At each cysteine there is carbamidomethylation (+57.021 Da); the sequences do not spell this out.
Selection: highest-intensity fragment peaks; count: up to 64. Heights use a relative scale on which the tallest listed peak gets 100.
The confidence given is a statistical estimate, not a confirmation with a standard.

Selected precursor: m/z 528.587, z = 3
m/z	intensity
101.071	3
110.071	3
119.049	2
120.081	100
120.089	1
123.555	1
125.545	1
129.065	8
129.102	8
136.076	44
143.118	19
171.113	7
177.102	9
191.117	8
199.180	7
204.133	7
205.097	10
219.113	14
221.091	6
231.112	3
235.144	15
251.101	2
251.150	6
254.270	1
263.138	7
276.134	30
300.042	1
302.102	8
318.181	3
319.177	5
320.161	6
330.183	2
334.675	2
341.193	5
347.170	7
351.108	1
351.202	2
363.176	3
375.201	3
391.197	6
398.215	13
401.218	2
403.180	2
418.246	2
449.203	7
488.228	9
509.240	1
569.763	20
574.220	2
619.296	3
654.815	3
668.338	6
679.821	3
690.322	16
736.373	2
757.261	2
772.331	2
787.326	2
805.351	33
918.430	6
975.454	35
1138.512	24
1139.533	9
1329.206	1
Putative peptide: AGFAVYGIDYEGHGK
Estimated probability: 0.99
Modified residues: none
Elemental formula: C73H102N18O22
Calculated monoisotopic mass: 1582.7416 Da
Bond coverage: 11 of 14
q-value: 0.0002
Stretches of unproven order: A1-G2, Y10-E11, G14-K15
Peak labels: {"120.081": "Imm-F", "136.076": "Imm-Y", "975.454": "y9", "805.351": "y7", "276.134": "b3", "1138.512": "y10", "569.763": "y10(2+)", "143.118": "int. AV-CO", "690.322": "y6", "235.144": "int. VY-CO", "219.113": "int. FA", "398.215": "y4", "205.097": "int. GF", "488.228": "y9(2+)", "177.102": "int. GF-CO", "129.102": "y1-H2O", "191.117": "int. FA-CO", "129.065": "b2", "171.113": "int. AV", "204.133": "y2", "263.138": "int. VY", "449.203": "int. YGID", "347.170": "b4", "320.161": "int. VYG", "918.430": "y8", "221.091": "int. YG", "391.197": "int. AVYG", "319.177": "a4", "341.193": "y3", "375.201": "int. GFAV", "619.296": "y11(2+)", "110.071": "Imm-H", "318.181": "int. FAV", "101.071": "a2", "654.815": "y12(2+)", "787.326": "y7-H2O", "403.180": "y7(2+)", "509.240": "y5-H2O"}

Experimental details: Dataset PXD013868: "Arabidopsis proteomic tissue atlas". The sample is from Arabidopsis thaliana. Sample conditions: strain: Columbia-0; genotype: wild type. Digestion: trypsin. Instrument: Q Exactive HF; fragmentation: HCD.